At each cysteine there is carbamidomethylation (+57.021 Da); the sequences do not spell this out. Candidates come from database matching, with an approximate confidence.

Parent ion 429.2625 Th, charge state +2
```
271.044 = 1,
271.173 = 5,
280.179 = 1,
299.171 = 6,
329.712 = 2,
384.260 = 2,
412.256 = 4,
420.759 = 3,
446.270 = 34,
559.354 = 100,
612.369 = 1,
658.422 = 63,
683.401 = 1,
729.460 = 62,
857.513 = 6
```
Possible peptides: {"GAAVIK(+72.02)AR": "more likely than not, 75%"}
Peak assignments:
271.173: a4
280.179: y4(2+)
299.171: b4
329.712: y5(2+)
384.260: a5
412.256: b5
446.270: y3
559.354: y4
612.369: b6
658.422: y5
683.401: b7
729.460: y6
857.513: p

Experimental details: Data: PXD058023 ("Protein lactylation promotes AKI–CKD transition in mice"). The sample was prepared from Mus musculus. The protease here was trypsin. Data acquired on timsTOF Pro. Fragment m/z values are singly charged equivalents where a charge could be assigned, and as recorded otherwise.